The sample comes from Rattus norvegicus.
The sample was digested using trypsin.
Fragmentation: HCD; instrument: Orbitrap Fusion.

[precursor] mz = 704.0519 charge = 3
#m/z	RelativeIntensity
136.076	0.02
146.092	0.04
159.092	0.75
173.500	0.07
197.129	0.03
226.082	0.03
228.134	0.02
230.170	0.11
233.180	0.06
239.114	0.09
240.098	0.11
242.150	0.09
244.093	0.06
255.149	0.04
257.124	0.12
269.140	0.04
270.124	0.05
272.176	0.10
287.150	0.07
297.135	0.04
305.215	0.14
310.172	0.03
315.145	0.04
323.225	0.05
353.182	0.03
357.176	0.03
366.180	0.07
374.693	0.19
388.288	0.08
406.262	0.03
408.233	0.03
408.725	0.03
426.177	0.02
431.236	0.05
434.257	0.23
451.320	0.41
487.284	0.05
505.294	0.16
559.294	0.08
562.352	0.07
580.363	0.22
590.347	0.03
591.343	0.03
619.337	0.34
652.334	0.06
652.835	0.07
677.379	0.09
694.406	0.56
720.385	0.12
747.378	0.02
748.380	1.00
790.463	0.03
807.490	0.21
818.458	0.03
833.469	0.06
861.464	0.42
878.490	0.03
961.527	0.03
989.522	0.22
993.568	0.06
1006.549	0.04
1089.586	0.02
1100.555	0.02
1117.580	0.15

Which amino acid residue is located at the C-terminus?
It is lysine (K).

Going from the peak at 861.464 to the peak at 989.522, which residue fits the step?
Observed 128.058, residue mass 128.059, matched to glutamine (Q).

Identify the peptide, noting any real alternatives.
(tmtpro)-EANELQQWINEK(tmtpro)
Confidence: confident, 99%

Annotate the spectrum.
451.320 -> y1 +K(tmtpro), 580.363 -> y2 +E, 694.406 -> y3 +N, 807.490 -> y4 +I, 993.568 -> y5 +W, 434.257 -> b1 +(tmtpro)-E, 505.294 -> b2 +A, 619.337 -> b3 +N, 748.380 -> b4 +E, 861.464 -> b5 +L, 989.522 -> b6 +Q, 1117.580 -> b7 +Q, 562.352 -> y2-H2O, 677.379 -> y3-NH3, 790.463 -> y4-NH3, 487.284 -> b2-H2O, 1100.555 -> b7-NH3, 406.262 -> a1, 591.343 -> a3, 720.385 -> a4, 833.469 -> a5, 961.527 -> a6, 1089.586 -> a7, 226.082 -> internal-NE-H2O, 228.134 -> internal-IN, 242.150 -> internal-LQ, 244.093 -> internal-NE, 257.124 -> internal-QQ, 287.150 -> internal-QW-CO, 315.145 -> internal-QW, 357.176 -> internal-NEL, 159.092 -> imm. W, 305.215 -> whole tag